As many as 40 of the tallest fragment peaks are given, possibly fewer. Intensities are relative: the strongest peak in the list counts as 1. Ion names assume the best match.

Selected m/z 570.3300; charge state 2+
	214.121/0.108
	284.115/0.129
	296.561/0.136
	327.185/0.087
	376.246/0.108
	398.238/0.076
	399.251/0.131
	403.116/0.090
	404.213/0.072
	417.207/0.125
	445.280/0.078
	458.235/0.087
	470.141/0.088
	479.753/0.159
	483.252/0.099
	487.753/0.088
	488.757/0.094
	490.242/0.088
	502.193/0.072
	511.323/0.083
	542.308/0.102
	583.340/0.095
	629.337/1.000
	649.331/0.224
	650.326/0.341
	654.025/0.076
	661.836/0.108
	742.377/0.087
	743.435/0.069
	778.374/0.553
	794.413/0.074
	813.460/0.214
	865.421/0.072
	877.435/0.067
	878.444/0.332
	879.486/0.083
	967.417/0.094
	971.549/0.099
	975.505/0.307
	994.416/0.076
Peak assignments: y(6) (629.337); y(8) (813.460); b(5) (398.238); b(6) (511.323)
Rank 1: LGGVALPNGSVR - 0.90
Calculated mass: 1138.6459 Da
Error: -0.4 ppm
Intensity explained: 23%
Bond coverage: 3 of 11
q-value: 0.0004
Source protein: Sun, sun protein (sun, Q57B73)
Protein positions: 218-229
Residues the ladder does not order: L1-V4, P7-R12

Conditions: Organism of origin: Brucella abortus. Sample details: material: cell lysate; extract: Strep-tag affinity pull-down of MpcA (MagStrep XT beads). The digesting enzyme was trypsin. The mass spectrometer was timsTOF Pro.